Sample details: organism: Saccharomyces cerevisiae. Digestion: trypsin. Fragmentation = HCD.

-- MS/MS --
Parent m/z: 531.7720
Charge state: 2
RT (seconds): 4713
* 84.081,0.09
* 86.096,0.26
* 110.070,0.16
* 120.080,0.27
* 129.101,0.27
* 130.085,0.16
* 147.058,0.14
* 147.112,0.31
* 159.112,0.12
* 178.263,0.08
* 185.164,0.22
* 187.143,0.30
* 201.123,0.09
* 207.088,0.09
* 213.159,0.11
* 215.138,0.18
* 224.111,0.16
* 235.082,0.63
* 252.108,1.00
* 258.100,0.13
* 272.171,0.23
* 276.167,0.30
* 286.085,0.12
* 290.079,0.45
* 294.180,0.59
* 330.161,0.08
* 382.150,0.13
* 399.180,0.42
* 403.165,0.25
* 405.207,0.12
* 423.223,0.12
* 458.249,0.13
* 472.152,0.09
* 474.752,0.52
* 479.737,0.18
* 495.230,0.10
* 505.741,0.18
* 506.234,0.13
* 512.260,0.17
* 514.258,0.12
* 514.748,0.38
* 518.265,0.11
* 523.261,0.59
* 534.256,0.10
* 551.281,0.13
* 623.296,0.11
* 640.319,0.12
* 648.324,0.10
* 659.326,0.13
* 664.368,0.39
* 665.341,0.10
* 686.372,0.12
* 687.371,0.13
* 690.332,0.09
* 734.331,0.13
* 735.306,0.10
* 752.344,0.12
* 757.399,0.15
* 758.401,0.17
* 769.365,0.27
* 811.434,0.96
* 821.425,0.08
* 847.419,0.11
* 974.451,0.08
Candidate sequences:
#1 NHFIQEFK, probability 99%
Mods: none; Formula: C50H71N13O13; Theoretical neutral mass: 1061.5294 Da; Precursor error: +0.0 ppm; Explained intensity: 58%; Backbone bonds with an ion: 7 of 7; Order taken from the database: none
Assignments:
147.11 y1
294.18 y2
423.22 y3
551.28 y4
664.37 y5
811.43 y6
474.75 y7(2+)
252.11 b2
399.18 b3
512.26 b4
640.32 b5
769.37 b6
129.10 y1-H2O
130.09 y1-NH3
405.21 y3-H2O
534.26 y4-NH3
235.08 b2-NH3
382.15 b3-NH3
495.23 b4-NH3
623.30 b5-NH3
224.11 a2
523.26 precursor-NH3(2+)
84.08 immonium K-NH3
86.10 immonium L/I
110.07 immonium H
120.08 immonium F